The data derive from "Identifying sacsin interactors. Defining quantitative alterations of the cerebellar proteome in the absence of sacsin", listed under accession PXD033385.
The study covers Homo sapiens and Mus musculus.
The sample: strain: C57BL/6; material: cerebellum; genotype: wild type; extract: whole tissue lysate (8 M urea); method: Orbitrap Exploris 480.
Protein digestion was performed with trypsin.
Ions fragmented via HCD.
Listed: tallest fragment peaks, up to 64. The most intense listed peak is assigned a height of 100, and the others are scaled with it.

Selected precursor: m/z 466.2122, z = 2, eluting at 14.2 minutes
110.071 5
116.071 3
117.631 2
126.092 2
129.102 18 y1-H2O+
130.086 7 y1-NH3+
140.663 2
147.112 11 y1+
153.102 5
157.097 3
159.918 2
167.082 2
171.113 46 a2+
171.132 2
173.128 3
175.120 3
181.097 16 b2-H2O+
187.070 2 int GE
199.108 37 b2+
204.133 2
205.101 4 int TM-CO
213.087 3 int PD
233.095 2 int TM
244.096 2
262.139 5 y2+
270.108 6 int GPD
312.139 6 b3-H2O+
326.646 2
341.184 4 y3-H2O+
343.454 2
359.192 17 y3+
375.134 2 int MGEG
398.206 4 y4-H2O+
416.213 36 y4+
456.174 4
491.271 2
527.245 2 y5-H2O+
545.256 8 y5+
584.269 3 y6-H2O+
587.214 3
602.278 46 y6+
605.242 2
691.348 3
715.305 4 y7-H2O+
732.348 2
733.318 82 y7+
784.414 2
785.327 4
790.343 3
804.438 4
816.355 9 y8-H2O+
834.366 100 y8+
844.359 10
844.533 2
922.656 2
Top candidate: PTMGEGPDK, probability 99%
Chemical formula: C38H62N10O15S; Precursor error: -2.0 ppm; Share of listed intensity explained: 85%; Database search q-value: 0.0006; Protein: Syntaxin-binding protein 1 (STXBP1, P61764); Species: Homo sapiens; Observed mass: 930.410 Da; Peptide ends: one end was not made by the enzyme